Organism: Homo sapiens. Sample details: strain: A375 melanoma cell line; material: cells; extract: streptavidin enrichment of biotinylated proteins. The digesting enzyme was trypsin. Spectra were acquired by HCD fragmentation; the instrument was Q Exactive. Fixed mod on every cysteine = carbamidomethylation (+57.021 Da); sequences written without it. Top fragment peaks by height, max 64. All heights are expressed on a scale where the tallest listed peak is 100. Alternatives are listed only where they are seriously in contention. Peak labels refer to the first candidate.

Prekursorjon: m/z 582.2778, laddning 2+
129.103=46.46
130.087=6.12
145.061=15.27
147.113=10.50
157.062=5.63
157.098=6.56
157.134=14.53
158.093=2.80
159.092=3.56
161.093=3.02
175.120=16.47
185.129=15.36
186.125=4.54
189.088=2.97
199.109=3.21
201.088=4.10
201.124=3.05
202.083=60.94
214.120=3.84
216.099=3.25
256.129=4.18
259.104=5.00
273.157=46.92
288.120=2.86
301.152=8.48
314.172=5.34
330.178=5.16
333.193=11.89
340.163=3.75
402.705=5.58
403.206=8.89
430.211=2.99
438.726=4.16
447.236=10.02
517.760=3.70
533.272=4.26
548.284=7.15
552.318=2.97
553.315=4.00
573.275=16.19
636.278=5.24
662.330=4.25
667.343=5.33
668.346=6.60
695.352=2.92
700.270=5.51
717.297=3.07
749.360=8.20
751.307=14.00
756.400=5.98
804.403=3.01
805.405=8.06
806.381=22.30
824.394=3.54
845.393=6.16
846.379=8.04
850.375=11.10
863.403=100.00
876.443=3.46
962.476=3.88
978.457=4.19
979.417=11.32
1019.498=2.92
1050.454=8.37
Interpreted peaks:
m/z 147.113: y1 +K
m/z 333.193: y2 +W
m/z 447.236: y3 +N
m/z 548.284: y4 +T
m/z 662.330: y5 +N
m/z 749.360: y6 +S
m/z 806.381: y7 +G
m/z 863.403: y8 +G
m/z 962.476: y9 +V
m/z 1019.498: y10 +G
m/z 145.061: b2 +SG
m/z 202.083: b3 +G
m/z 301.152: b4 +V
m/z 129.103: y1-H2O
m/z 130.087: y1-NH3
m/z 430.211: y3-NH3
m/z 845.393: y8-H2O
m/z 846.379: y8-NH3
m/z 340.163: b5-H2O
m/z 273.157: a4
m/z 573.275: parent-H2O++
m/z 157.098: GV internal
m/z 214.120: GGV internal
m/z 216.099: NT internal
m/z 259.104: GSN internal
m/z 159.092: W immonium
Proposed sequence: SGGVGGSNTNWK
How sure: 0.99
Other contenders: none in contention
Modified residues: none
Formula: C48H74N16O18
Monoisotopic mass: 1162.5367 Da
Mass error: +3.7 ppm
Matched intensity: 65%
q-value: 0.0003
Observed mass: 1162.541 Da